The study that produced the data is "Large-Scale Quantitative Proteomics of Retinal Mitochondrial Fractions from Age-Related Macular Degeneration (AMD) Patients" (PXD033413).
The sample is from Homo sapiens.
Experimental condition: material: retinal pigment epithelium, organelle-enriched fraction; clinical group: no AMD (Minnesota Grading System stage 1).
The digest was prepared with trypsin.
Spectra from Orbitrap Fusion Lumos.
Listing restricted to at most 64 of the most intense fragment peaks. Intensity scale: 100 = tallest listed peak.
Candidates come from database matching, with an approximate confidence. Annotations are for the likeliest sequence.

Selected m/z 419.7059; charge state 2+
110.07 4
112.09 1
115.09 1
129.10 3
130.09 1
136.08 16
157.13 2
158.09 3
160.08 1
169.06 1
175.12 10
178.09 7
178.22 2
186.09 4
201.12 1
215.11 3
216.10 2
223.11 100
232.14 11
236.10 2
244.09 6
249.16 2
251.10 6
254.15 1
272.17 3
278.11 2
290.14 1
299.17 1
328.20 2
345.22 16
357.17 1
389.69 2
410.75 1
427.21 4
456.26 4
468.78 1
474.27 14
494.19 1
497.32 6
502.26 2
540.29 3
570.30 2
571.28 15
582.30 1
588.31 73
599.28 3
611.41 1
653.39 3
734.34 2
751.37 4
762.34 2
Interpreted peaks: {"175.12": "y(1) +R", "232.14": "y(2) +G", "345.22": "y(3) +I", "474.27": "y(4) +E", "588.31": "y(5) +N", "751.37": "y(6) +Y", "251.10": "b(2) +SY", "494.19": "b(4) +NE", "158.09": "y(1)-NH3", "215.11": "y(2)-NH3", "328.20": "y(3)-NH3", "456.26": "y(4)-H2O", "570.30": "y(5)-H2O", "571.28": "y(5)-NH3", "734.34": "y(6)-NH3", "223.11": "a(2)", "216.10": "int. NE-CO", "244.09": "int. NE", "278.11": "int. YN", "357.17": "int. NEI", "112.09": "immonium R-NH3", "136.08": "immonium Y"}
Best match: SYNEIGR
Chance of being right: 99%
Other contenders: none in contention
Modified residues: none
Elemental formula: C35H55N11O13
Monoisotopic mass: 837.3981 Da
Explained intensity: 81%
Bonds covered: 6 of 6
Protein: Electrogenic sodium bicarbonate cotransporter 4 (SLC4A5, Q9BY07)
Protein's organism: Homo sapiens
Measured neutral mass: 837.397 Da
Stretches of unproven order: none